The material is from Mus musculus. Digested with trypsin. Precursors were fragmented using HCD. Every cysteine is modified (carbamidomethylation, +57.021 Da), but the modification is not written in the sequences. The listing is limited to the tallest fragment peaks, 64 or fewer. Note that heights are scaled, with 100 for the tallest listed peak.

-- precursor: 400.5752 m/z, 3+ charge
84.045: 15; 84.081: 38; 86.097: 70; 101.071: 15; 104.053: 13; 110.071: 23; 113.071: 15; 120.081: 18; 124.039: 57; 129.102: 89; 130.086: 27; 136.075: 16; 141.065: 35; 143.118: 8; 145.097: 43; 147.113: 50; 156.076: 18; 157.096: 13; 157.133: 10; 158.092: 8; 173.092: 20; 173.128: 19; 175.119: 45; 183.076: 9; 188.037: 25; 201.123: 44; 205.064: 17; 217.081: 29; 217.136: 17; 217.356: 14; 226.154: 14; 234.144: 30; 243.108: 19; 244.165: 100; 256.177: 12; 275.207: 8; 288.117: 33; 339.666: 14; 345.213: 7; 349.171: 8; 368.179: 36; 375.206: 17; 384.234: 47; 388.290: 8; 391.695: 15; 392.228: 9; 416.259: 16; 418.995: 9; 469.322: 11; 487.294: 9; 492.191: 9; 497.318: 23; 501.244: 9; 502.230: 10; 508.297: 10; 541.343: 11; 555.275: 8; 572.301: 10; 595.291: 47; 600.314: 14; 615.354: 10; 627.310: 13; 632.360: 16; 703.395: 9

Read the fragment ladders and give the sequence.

Since the precursor at m/z 400.5752 has charge 3+, its neutral mass is 1198.704 Da.

From a start of water plus a proton (19.018), the y ions read from the C-terminal end:
y1 147.113: +128.095 = K
y2 275.207: +128.094 = K
y3 388.290: +113.083 = L/I
y5 632.360: +244.070 = perhaps D + E, or M(+15.99) + P (order unknown)
y6 703.395: +71.035 = A
From the final y ion to the full peptide (MH+): 496.32 = an unread stretch

We read the b series from the N-terminus, starting from a proton (1.007):
b2 256.177: +255.170 = perhaps R + V (order unknown)
b3 384.234: +128.057 = Q
b4 497.318: +113.084 = L/I

That gives <255.170>QLA<244.070>LKK; these steps do not settle the rest. I and L are not distinguished.

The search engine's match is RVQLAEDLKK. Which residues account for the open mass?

The gap of 255.170 is RV, calculated 255.170.
The gap of 244.070 is ED, calculated 244.070.
Calculated mass 1198.703 Da; observed 1198.704 Da.

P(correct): 99%
Explained peaks:
129.102,y(1)-H2O
86.097,immonium L/I
147.113,y(1)
384.234,b(3)
84.081,immonium K-NH3
130.086,y(1)-NH3
497.318,b(4)
120.081,b(2)-NH3^2
632.360,y(5)
84.045,immonium E-H2O
101.071,immonium Q
256.177,b(2)
469.322,a(4)
703.395,y(6)
275.207,y(2)
388.290,y(3)